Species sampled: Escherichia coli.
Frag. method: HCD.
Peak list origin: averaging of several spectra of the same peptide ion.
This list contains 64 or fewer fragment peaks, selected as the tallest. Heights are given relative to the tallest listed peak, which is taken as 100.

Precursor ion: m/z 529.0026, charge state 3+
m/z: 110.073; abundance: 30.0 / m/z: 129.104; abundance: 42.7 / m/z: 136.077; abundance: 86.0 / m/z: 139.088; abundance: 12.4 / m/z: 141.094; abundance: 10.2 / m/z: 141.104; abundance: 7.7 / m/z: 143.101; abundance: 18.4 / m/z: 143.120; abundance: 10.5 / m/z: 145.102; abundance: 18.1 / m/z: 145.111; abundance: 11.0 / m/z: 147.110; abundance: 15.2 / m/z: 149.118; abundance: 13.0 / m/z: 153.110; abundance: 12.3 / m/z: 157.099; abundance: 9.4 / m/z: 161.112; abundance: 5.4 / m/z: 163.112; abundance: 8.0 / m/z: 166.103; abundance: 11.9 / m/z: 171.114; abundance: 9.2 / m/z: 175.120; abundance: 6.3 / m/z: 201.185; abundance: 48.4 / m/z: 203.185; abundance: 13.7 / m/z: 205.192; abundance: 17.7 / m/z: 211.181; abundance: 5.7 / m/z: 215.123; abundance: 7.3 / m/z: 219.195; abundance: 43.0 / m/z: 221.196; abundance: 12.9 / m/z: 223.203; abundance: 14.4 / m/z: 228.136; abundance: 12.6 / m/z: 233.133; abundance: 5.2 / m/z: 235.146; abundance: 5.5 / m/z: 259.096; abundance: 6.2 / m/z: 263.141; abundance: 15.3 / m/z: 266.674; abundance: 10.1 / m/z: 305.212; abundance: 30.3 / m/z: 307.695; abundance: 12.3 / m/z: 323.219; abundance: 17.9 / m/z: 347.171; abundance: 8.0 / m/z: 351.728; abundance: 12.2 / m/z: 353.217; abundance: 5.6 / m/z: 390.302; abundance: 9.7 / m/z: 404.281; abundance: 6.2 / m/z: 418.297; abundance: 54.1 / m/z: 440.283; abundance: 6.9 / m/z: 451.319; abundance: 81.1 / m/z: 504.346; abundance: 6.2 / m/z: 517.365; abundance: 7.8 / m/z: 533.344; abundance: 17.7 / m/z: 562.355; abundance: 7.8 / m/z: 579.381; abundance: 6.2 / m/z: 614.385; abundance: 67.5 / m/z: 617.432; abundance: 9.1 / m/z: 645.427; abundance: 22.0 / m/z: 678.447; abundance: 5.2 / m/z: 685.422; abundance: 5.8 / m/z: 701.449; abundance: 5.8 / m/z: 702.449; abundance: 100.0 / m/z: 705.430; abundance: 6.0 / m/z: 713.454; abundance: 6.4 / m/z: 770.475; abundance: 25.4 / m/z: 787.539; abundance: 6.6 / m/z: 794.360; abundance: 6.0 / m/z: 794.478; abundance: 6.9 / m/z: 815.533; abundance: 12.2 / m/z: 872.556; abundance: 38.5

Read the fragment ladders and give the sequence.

Charge 3+ and m/z 529.0026 put the neutral mass of the precursor at 1583.986 Da.

Here is the y series, read from the C-terminus and starting from water plus a proton (19.018):
y1 451.319: +432.301 = K(+304.21)
y2 614.385: +163.066 = Y
y3 713.454: +99.069 = V
y4 770.475: +57.021 = G
From the last y ion to the intact peptide (MH+): 814.52 = a stretch of undetermined residues

The b series is read from the N-terminus and starts from a proton (1.007):
b1 418.297: +417.290 = L/I with the terminal +304.21
b3 645.427: +227.130 = a gap (could be A + R, or L/I + N, or Q + V, in either order)
b4 702.449: +57.022 = G
b5 815.533: +113.084 = L/I
b6 872.556: +57.023 = G
The whole peptide (MH+ - H2O) lies 694.43 above the last b ion, matching a stretch of undetermined residues

Together the steps give [+304.2054]-L[227.130 Da]GLGVYK[+304.2054], with each open stretch written as its mass. Leu and Ile weigh the same, so both are written L.

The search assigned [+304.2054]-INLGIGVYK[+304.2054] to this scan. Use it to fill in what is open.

NL weighs 227.127, for the gap of 227.130.
Whole peptide: calculated 1583.986 Da, measured 1583.986.

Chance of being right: 99%
Assigned peaks: 129.104 internal GV-CO; 136.077 immonium Y; 143.120 internal LG-CO; 157.099 internal GV; 171.114 internal LG; 228.136 internal NL; 235.146 internal VY-CO; 263.141 internal VY; 305.212 tag ion; 307.695 y2²⁺; 390.302 a1; 418.297 b1; 451.319 y1; 504.346 a2; 614.385 y2; 617.432 a3; 645.427 b3; 685.422 b4-NH3; 702.449 b4; 713.454 y3; 770.475 y4; 787.539 a5; 815.533 b5; 872.556 b6